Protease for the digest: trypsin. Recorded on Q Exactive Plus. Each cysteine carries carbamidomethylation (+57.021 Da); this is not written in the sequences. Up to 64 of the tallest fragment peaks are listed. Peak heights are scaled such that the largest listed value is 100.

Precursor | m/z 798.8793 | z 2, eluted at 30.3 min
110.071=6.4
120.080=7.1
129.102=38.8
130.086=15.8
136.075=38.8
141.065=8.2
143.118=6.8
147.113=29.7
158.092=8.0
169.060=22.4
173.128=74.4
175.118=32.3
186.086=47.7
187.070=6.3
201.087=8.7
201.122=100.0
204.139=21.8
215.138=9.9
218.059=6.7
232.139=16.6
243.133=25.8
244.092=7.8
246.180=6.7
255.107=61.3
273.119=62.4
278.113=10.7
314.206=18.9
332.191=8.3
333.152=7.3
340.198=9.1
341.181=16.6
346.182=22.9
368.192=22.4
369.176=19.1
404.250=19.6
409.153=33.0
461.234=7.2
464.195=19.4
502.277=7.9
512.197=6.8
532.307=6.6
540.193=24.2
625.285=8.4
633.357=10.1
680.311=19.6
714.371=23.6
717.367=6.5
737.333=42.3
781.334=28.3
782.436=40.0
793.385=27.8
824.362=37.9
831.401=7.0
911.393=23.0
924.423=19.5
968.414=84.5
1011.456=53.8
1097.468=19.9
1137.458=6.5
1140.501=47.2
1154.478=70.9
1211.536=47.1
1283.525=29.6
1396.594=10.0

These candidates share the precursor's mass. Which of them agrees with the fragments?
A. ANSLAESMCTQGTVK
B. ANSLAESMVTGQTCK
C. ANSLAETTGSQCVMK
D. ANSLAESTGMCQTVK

ANSLAESMCTQGTVK, labeled A.

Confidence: 0.90
Peak annotations:
129.10: y1-18
130.09: y1-17
147.11: y1
158.09: a2
169.06: b2-17
186.09: b2
246.18: y2
255.11: b3-18
273.12: b3
368.19: b4-18
369.18: b4-17
404.25: y4
532.31: y5
633.36: y6
793.39: y7
924.42: y8
1011.46: y9
1140.50: y10
1211.54: y11